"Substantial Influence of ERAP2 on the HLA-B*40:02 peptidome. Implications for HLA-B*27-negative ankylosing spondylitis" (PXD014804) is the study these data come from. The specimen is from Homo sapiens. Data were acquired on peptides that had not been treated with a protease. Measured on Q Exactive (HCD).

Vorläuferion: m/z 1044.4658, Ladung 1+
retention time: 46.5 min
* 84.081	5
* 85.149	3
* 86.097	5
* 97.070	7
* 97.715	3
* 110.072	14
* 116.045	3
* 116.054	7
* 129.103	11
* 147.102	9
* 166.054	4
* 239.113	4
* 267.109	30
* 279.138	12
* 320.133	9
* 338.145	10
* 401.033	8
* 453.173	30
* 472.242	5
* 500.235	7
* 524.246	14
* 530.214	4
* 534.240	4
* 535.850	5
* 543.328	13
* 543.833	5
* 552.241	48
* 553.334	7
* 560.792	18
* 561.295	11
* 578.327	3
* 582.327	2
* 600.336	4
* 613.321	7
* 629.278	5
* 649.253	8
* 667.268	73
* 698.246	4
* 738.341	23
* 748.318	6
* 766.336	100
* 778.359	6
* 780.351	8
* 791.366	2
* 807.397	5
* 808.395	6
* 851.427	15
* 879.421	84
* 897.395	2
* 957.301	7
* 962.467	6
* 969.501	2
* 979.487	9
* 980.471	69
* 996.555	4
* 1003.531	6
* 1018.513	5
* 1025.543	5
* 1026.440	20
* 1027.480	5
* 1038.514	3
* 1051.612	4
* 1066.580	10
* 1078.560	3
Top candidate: HEADVDVLM[+15.9949] - 99%
Precursor error: -0.8 ppm; Matched intensity: 66%; Bonds covered: 7 of 8; Protein: Protein FAM199X (FAM199X, Q6PEV8); Position in protein: 380-388; Neutral mass: 1043.459 Da; Residues whose order the peaks leave open: H1-E2
Annotation: 166.054 [y1], 279.138 [y2], 778.359 [y7], 267.109 [b2], 338.145 [b3], 453.173 [b4], 552.241 [b5], 667.268 [b6], 766.336 [b7], 879.421 [b8], 649.253 [b6-H2O], 748.318 [b7-H2O], 239.113 [a2], 524.246 [a5], 738.341 [a7], 851.427 [a8], 980.471 [prec-CH4SO], 86.097 [Imm-L/I], 110.072 [Imm-H]